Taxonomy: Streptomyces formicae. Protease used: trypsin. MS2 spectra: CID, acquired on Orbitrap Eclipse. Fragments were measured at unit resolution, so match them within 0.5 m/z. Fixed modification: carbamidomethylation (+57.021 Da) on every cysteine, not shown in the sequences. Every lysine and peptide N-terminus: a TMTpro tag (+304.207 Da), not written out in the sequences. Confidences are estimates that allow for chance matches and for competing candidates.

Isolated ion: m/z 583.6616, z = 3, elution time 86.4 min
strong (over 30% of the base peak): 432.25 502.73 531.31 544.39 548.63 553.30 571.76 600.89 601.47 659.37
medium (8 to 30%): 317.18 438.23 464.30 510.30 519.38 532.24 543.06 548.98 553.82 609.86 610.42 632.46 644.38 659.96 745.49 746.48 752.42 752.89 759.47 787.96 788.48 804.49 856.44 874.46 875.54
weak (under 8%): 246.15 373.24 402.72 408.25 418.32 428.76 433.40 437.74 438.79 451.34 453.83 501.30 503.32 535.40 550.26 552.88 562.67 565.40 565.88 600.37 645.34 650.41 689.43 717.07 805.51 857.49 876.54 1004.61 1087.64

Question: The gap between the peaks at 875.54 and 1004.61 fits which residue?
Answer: The gap comes to 129.07. The residue that fits is glutamate (E), residue mass 129.04.

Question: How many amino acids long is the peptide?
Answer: It contains 14 residues.

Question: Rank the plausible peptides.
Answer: LTIGDAETLVDAAR
Confidence: confident, 99%

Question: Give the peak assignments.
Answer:
y5 531.31
b9-H2O^2 600.89
b10^2 659.37
y4 432.25
b8^2 553.30
b8-H2O^2 544.39
b7^2 502.73
y7 745.49
b9^2 609.86
y6 644.38
y5 isotope 532.24
b5 804.49
b6 875.54
b12^2 752.89
y3 317.18
b13^2 787.96
b3 632.46
b2 519.38
y9-H2O^2 464.30
y8-H2O 856.44
y8 874.46
y7 isotope 746.48
y11-H2O^2 550.26
b8-H2O 1087.64
b7 1004.61
b10-H2O^2 650.41
b11^2 717.07
y7^2 373.24
y4 isotope 433.40
y6 isotope 645.34
b1 418.32
y2 246.15
b2-H2O 501.30
y8-H2O^2 428.76
b4 689.43
y8^2 437.74
b6 isotope 876.54
b5 isotope 805.51

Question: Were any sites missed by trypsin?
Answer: Count: 0.

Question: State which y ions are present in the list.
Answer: y2, y3, y4, y5, y6, y7 and y8.

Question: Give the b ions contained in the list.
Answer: b1, b2, b3, b4, b5, b6, b7, b8, b9, b10, b11, b12 and b13.